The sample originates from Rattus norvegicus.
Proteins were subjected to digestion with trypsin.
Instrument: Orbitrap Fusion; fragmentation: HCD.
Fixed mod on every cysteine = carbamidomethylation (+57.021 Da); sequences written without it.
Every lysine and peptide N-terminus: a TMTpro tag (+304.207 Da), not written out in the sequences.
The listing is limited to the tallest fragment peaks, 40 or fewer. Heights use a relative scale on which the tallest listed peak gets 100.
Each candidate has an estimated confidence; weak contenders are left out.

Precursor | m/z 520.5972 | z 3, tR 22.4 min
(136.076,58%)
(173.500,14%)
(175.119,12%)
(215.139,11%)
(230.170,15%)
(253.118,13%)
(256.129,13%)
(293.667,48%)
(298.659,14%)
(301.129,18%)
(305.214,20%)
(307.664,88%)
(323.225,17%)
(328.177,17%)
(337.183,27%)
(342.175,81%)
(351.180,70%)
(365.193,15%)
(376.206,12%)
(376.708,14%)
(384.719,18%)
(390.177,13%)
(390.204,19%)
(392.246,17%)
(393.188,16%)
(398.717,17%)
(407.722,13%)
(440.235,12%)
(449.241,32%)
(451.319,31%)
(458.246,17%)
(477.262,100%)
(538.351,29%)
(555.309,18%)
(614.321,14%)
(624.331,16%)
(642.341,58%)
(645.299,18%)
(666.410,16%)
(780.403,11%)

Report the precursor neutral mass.
From (m/z − 1.00728) × 3 we get 1558.770 Da.

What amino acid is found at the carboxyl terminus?
A, that is, alanine.

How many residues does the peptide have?
12 residues long.

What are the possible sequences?
GDHSLTPGTHYA
Chance of being right: 99%

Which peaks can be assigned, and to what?
136.076 = immonium Y, 215.139 = internal LT, 253.118 = y(2), 256.129 = internal TPG, 298.659 = b(3)-H2O++, 301.129 = internal HY, 305.214 = intact tag, 307.664 = b(3)++, 342.175 = b(4)-H2O++, 351.180 = b(4)++, 390.177 = y(3), 393.188 = internal PGTH, 398.717 = b(5)-H2O++, 407.722 = b(5)++, 449.241 = b(6)-H2O++, 458.246 = b(6)++, 477.262 = b(2), 614.321 = b(3), 645.299 = y(6)